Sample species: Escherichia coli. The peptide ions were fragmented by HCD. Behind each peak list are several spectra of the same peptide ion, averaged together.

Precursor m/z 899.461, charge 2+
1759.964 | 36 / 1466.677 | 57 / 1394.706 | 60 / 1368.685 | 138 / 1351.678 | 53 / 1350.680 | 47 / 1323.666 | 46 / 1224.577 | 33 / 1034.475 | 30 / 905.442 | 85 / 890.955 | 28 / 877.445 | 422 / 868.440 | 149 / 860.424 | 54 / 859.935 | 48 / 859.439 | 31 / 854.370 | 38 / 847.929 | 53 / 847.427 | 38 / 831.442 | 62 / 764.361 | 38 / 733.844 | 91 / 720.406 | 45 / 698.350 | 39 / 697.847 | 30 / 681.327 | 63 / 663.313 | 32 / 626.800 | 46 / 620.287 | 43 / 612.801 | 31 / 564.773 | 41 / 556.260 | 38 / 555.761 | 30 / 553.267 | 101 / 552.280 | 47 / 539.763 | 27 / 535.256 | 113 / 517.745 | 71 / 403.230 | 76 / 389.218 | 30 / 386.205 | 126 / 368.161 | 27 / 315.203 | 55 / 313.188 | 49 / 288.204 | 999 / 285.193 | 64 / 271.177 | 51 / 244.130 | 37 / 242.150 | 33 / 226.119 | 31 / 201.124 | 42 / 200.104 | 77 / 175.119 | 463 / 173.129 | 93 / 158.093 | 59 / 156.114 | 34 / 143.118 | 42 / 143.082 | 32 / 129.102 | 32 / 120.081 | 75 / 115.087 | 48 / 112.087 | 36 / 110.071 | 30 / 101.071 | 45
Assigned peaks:
175.119 → y1
288.204 → y2
403.230 → y3
720.406 → y6
564.773 → y9^2
143.082 → b2
244.130 → b3
158.093 → y1-17
271.177 → y2-17
386.205 → y3-17
556.260 → y9-17^2
226.119 → b3-18
115.087 → a2
890.955 → parent-17^2
242.150 → internal-QL
101.071 → immonium Q
112.087 → immonium R-17
120.081 → immonium F
Peptide matches:
- AATILAEQLEAFVDLR with a potassium ion in place of a proton (+37.956 Da) (unlocalised) | 90%
Protein: DNA-directed RNA polymerase subunit alpha (rpoA, P0A7Z4); Protein positions: 220-235